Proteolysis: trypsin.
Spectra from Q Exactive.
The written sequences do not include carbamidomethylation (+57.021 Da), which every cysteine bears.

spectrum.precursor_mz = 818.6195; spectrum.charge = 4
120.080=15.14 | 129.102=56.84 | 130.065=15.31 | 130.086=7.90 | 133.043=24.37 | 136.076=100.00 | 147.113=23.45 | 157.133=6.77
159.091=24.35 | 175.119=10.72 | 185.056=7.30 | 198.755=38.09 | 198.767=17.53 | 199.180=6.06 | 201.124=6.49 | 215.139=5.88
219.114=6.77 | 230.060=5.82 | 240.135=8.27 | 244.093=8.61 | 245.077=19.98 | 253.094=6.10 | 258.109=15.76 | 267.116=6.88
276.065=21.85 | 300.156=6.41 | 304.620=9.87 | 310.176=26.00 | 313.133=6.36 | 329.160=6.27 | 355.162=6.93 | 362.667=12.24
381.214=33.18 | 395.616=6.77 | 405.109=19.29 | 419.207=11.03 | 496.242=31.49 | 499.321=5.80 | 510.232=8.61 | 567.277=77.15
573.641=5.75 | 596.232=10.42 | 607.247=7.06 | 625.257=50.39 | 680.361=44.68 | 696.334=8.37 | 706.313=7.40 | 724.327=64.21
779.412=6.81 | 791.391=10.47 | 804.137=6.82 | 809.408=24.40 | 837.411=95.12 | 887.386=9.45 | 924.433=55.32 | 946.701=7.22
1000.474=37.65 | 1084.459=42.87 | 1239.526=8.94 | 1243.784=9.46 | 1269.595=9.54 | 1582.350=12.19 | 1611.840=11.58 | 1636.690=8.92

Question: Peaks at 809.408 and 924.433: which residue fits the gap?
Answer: Here the gap is 115.025, a match for aspartate (D) with its residue mass of 115.027.

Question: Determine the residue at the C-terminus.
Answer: Lysine, i.e. K.

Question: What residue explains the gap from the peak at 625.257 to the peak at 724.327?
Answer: The gap is 99.070, which matches valine (V), residue mass 99.068.

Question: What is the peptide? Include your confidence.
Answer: KDEHDVIYMNEDEKWAALCDEIADAYK 99%

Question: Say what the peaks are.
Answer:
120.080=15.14 [?] | 129.102=56.84 [y1-H2O] | 130.065=15.31 [?] | 130.086=7.90 [y1-NH3] | 133.043=24.37 [imm(C(cam))] | 136.076=100.00 [imm(Y)] | 147.113=23.45 [y1] | 157.133=6.77 [?]
159.091=24.35 [imm(W)] | 175.119=10.72 [?] | 185.056=7.30 [?] | 198.755=38.09 [?] | 198.767=17.53 [?] | 199.180=6.06 [?] | 201.124=6.49 [?] | 215.139=5.88 [?]
219.114=6.77 [?] | 230.060=5.82 [?] | 240.135=8.27 [?] | 244.093=8.61 [internal NE] | 245.077=19.98 [internal DE] | 253.094=6.10 [internal HD] | 258.109=15.76 [internal ADA] | 267.116=6.88 [?]
276.065=21.85 [internal CD] | 300.156=6.41 [internal IAD] | 304.620=9.87 [b5-NH3^2+] | 310.176=26.00 [y2] | 313.133=6.36 [b5^2+] | 329.160=6.27 [internal WAA] | 355.162=6.93 [b3-H2O] | 362.667=12.24 [b6^2+]
381.214=33.18 [y3] | 395.616=6.77 [?] | 405.109=19.29 [internal CDE] | 419.207=11.03 [b7^2+] | 496.242=31.49 [y4] | 499.321=5.80 [?] | 510.232=8.61 [b4] | 567.277=77.15 [y5]
573.641=5.75 [?] | 596.232=10.42 [?] | 607.247=7.06 [b5-H2O] | 625.257=50.39 [b5] | 680.361=44.68 [y6] | 696.334=8.37 [a6] | 706.313=7.40 [b6-H2O] | 724.327=64.21 [b6]
779.412=6.81 [?] | 791.391=10.47 [y7-H2O] | 804.137=6.82 [?] | 809.408=24.40 [y7] | 837.411=95.12 [b7] | 887.386=9.45 [?] | 924.433=55.32 [y8] | 946.701=7.22 [?]
1000.474=37.65 [b8] | 1084.459=42.87 [y9] | 1239.526=8.94 [?] | 1243.784=9.46 [?] | 1269.595=9.54 [?] | 1582.350=12.19 [?] | 1611.840=11.58 [?] | 1636.690=8.92 [?]

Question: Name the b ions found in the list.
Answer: b4, b5, b6, b7 and b8.